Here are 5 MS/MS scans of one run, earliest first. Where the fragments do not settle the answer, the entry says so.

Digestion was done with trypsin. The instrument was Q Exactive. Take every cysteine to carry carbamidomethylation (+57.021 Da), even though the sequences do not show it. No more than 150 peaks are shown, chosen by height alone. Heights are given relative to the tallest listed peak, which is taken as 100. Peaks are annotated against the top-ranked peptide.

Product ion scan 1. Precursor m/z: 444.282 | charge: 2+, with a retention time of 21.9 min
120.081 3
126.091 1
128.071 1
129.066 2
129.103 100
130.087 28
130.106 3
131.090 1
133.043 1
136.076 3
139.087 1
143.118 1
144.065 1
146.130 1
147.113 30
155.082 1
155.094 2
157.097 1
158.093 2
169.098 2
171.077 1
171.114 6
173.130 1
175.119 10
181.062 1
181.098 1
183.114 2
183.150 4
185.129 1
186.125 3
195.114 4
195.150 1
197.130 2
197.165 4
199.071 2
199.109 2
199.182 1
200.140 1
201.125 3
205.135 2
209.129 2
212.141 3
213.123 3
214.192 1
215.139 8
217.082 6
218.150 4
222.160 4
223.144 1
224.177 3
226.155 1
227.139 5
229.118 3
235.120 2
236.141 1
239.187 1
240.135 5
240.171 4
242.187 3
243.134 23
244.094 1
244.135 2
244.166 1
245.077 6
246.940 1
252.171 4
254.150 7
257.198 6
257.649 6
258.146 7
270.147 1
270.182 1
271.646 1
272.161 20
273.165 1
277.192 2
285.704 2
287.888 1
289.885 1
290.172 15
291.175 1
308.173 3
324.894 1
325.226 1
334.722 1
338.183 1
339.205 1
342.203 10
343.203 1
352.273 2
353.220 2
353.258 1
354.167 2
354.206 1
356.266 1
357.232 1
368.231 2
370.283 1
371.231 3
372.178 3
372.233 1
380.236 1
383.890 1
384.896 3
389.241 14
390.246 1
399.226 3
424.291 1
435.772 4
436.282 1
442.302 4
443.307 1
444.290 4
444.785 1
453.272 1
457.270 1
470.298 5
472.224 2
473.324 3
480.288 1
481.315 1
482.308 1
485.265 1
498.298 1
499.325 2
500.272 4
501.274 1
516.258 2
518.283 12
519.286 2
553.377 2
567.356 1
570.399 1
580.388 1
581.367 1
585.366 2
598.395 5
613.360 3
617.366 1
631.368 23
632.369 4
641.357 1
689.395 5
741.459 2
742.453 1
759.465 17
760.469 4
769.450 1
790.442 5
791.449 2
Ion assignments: 147.113: y1, 389.241: y3, 518.283: y4, 759.465: y6, 380.236: y6^2, 242.187: b2, 370.283: b3, 499.325: b4, 741.459: b6, 371.231: b6^2, 129.103: y1-H2O, 130.087: y1-NH3, 500.272: y4-H2O, 224.177: b2-H2O, 352.273: b3-H2O, 353.258: b3-NH3, 481.315: b4-H2O, 214.192: a2, 435.772: p-NH3^2, 354.167: EEI-H2O internal, 372.178: EEI internal, 130.106: y1-H2O 13C, 131.090: y1-NH3 13C, 390.246: y3 13C, 501.274: y4-H2O 13C, 519.286: y4 13C, 760.469: y6 13C
Putative peptide: KLKEEIK
Confidence in the match: 0.60
Other contenders: KLEEIKK (confidence 0.15); KLEKLEK (confidence 0.15)
Observed mass: 886.549 Da

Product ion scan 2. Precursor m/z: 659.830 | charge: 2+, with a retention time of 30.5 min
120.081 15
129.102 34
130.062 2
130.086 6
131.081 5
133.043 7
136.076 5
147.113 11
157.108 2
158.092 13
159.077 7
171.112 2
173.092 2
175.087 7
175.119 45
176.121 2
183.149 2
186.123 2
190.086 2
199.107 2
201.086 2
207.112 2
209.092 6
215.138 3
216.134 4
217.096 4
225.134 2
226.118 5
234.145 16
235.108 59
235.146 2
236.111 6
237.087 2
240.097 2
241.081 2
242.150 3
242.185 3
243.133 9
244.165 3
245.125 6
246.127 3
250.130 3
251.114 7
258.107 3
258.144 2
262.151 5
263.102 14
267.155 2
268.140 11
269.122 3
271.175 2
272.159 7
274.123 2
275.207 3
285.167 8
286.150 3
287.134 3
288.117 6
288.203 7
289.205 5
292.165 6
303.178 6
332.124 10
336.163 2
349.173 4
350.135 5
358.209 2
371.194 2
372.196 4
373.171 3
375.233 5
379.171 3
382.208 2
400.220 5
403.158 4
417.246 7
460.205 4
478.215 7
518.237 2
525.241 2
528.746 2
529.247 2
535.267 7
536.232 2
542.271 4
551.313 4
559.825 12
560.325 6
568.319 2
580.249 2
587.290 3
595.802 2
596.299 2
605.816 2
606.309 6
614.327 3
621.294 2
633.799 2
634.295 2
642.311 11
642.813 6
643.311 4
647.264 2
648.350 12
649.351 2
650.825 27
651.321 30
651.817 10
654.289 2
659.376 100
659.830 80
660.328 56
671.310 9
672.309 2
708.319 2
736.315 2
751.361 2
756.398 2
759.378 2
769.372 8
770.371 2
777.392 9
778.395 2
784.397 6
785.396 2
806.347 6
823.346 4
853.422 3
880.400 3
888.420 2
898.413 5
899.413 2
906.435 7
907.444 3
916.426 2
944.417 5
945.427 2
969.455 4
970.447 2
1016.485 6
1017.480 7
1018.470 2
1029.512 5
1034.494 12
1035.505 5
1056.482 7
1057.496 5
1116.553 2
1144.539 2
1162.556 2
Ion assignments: 175.119: y1, 262.151: y2, 375.233: y3, 535.267: y4, 648.350: y5, 777.392: y6, 906.435: y7, 1034.494: y8, 595.802: y9^2, 285.167: b2, 542.271: b4, 671.310: b5, 336.163: b5^2, 784.397: b6, 944.417: b7, 1144.539: b9, 157.108: y1-H2O, 158.092: y1-NH3, 245.125: y2-NH3, 358.209: y3-NH3, 518.237: y4-NH3, 759.378: y6-H2O, 888.420: y7-H2O, 1016.485: y8-H2O, 587.290: y9-NH3^2, 267.155: b2-H2O, 268.140: b2-NH3, 525.241: b4-NH3, 654.289: b5-NH3, 643.311: a5, 756.398: a6, 916.426: a7, 1116.553: a9, 650.825: p-H2O^2, 651.321: p-NH3^2, 659.830: p^2, 133.043: imm C(cam), 176.121: y1 13C, 596.299: y9^2 13C, 649.351: y5 13C, 651.817: p-NH3^2 13C, 660.328: p^2 13C, 672.309: b5 13C, 778.395: y6 13C, 785.396: b6 13C, 907.444: y7 13C, 945.427: b7 13C, 1017.480: y8-H2O 13C, 1035.505: y8 13C
Putative peptide: QRQEELCLSR
Confidence in the match: 0.99
Formula: C52H91N19O19S | Observed mass: 1317.645 Da
Likely also present: DFSAEYKEDSK, 2+, precursor 659.79. Ions: 147.113: y1, 234.145: y2, 263.102: b2, 349.173: y3, 350.135: b3, 478.215: y4, 606.309: y5, 769.372: y6, 898.413: y7, 969.455: y8, 1056.482: y9

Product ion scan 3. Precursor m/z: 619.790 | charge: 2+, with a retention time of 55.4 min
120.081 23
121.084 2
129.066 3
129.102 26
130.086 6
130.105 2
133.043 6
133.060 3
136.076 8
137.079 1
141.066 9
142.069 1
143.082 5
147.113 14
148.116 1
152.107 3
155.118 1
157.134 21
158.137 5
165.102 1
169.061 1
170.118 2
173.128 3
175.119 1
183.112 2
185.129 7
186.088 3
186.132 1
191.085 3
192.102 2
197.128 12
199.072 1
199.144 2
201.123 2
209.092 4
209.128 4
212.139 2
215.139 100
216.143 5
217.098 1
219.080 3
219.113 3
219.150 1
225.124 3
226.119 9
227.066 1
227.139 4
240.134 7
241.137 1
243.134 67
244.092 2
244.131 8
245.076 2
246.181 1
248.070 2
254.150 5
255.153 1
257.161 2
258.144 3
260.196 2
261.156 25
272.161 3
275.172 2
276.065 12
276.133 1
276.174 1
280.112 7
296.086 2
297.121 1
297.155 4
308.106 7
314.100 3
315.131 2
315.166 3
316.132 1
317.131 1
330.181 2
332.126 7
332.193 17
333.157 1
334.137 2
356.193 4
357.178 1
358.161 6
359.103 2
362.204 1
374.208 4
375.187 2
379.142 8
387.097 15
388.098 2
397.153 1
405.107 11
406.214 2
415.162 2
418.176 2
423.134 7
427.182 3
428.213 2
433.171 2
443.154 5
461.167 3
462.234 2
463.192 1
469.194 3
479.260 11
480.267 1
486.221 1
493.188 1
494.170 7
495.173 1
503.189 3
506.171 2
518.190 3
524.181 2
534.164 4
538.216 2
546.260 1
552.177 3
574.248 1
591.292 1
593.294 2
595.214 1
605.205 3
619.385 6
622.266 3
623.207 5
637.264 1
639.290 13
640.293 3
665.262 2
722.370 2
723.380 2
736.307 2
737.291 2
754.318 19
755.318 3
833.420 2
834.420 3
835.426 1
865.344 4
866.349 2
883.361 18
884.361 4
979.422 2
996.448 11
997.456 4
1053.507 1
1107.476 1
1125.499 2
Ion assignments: 147.113: y1, 261.156: y2, 332.193: y3, 479.260: y4, 639.290: y5, 754.318: y6, 883.361: y7, 996.448: y8, 243.134: b2, 129.102: y1-H2O, 130.086: y1-NH3, 244.131: y2-NH3, 315.166: y3-NH3, 462.234: y4-NH3, 622.266: y5-NH3, 736.307: y6-H2O, 737.291: y6-NH3, 865.344: y7-H2O, 979.422: y8-NH3, 1107.476: y9-H2O, 225.124: b2-H2O, 215.139: a2, 186.088: AN internal, 219.113: FA internal, 227.066: ED-H2O internal, 245.076: ED internal, 248.070: DC-CO internal, 276.065: DC internal, 280.112: CF-CO internal, 308.106: CF internal, 333.157: FAN internal, 358.161: IED internal, 379.142: CFA internal, 387.097: EDC-H2O internal, 405.107: EDC internal, 423.134: DCF internal, 493.188: CFAN internal, 494.170: DCFA internal, 518.190: IEDC internal, 552.177: EDCF internal, 120.081: imm F, 133.043: imm C(cam), 121.084: imm F 13C, 130.105: y1-H2O 13C, 148.116: y1 13C, 216.143: a2 13C, 388.098: EDC-H2O internal 13C, 480.267: y4 13C, 495.173: DCFA internal 13C, 640.293: y5 13C, 755.318: y6 13C, 866.349: y7-H2O 13C, 884.361: y7 13C, 997.456: y8 13C
Putative peptide: LEIEDCFANK
Confidence in the match: 0.99
Formula: C53H83N13O19S | Observed mass: 1237.565 Da

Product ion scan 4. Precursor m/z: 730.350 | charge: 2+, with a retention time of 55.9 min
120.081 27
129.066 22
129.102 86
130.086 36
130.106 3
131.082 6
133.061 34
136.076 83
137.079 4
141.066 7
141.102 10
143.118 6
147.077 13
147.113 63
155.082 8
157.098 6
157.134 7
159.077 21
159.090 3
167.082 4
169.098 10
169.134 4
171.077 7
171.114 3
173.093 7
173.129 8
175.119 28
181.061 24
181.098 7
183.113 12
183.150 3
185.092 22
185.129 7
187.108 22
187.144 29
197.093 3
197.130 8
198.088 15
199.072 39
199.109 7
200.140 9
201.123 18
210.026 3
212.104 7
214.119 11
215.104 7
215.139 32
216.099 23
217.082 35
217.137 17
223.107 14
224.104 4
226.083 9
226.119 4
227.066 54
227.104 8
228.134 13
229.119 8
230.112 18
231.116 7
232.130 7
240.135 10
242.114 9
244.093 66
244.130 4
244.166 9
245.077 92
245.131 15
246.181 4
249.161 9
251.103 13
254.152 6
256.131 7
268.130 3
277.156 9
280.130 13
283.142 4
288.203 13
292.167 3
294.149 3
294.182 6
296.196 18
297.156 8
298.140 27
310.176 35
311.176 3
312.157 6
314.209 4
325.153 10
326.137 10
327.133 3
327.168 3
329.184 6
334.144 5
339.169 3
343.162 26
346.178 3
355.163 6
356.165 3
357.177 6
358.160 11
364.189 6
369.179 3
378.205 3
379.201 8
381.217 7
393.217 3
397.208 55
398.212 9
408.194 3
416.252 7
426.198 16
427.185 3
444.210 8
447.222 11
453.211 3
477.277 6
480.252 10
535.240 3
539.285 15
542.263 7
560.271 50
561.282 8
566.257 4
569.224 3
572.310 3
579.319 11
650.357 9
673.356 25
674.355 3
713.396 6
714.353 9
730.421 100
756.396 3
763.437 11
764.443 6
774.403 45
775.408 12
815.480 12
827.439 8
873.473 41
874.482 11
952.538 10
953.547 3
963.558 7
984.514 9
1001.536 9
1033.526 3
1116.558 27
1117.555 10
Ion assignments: 147.113: y1, 310.176: y2, 397.208: y3, 560.271: y4, 673.356: y5, 774.403: y6, 873.473: y7, 1001.536: y8, 1116.558: y9, 245.077: b2, 129.102: y1-H2O, 130.086: y1-NH3, 292.167: y2-H2O, 379.201: y3-H2O, 542.263: y4-H2O, 756.396: y6-H2O, 227.066: b2-H2O, 326.137: b3-H2O, 569.224: b5-H2O, 217.082: a2, 296.196: VTL-H2O internal, 314.209: VTL internal, 329.184: QVT internal, 343.162: VDQ internal, 346.178: LYS-H2O internal, 364.189: LYS internal, 378.205: TLY internal, 444.210: DQVT internal, 136.076: imm Y, 130.106: y1-H2O 13C, 137.079: imm Y 13C, 398.212: y3 13C, 674.355: y5 13C, 775.408: y6 13C, 874.482: y7 13C, 1117.555: y9 13C
Putative peptide: EDVDQVTLYSYK
Confidence in the match: 0.99
Formula: C65H98N14O24 | Observed mass: 1458.685 Da

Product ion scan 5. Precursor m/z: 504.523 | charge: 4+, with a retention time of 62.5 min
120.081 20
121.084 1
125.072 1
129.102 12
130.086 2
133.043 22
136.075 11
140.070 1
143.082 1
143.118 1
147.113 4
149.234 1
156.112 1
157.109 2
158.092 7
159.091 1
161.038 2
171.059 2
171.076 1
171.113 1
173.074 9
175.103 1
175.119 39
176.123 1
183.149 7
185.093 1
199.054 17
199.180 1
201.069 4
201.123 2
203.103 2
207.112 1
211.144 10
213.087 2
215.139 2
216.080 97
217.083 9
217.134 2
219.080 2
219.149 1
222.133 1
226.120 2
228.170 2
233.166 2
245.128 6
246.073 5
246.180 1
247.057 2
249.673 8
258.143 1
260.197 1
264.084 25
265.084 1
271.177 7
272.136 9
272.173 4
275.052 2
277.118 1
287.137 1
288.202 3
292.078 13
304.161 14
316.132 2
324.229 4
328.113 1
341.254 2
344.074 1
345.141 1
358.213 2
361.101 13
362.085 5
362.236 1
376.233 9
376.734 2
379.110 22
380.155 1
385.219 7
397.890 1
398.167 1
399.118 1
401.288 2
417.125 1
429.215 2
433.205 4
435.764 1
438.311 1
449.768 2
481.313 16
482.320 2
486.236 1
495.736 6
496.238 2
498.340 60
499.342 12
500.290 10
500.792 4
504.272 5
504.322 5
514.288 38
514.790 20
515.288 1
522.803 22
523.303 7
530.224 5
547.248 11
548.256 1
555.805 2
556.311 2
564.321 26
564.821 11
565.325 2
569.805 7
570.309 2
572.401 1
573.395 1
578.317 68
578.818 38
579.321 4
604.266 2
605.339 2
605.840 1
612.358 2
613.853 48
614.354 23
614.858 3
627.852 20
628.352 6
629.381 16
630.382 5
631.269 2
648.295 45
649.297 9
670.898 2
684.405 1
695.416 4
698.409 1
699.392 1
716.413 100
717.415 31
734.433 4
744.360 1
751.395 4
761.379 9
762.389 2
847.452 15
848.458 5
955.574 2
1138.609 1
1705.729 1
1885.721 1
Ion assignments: 175.119: y1, 304.161: y2, 433.205: y3, 547.248: y4, 648.295: y5, 761.379: y6, 272.136: b2, 385.219: b3, 376.233: b6^2, 449.768: b7^2, 514.288: b8^2, 578.317: b9^2, 627.852: b10^2, 157.109: y1-H2O, 158.092: y1-NH3, 287.137: y2-NH3, 530.224: y4-NH3, 631.269: y5-NH3, 744.360: y6-NH3, 734.433: b6-NH3, 1138.609: b9-NH3, 569.805: b9-NH3^2, 847.452: b14-H2O^2, 324.229: LPI internal, 345.141: TNE internal, 120.081: imm F, 121.084: imm F 13C, 176.123: y1 13C, 376.734: b6^2 13C, 514.790: b8^2 13C, 515.288: b8^2 13C2, 548.256: y4 13C, 570.309: b9-NH3^2 13C, 578.818: b9^2 13C, 579.321: b9^2 13C2, 628.352: b10^2 13C, 649.297: y5 13C, 762.389: y6 13C
Putative peptide: RDLPIRFEQVITNEER
Confidence in the match: 0.99
Formula: C87H143N27O28 | Observed mass: 2014.063 Da
Likely also present: CMSMPLLR, 2+, precursor 504.25. Ions: 288.202: y2, 292.078: b2, 379.110: b3, 401.288: y3, 498.340: y4, 629.381: y5, 716.413: y6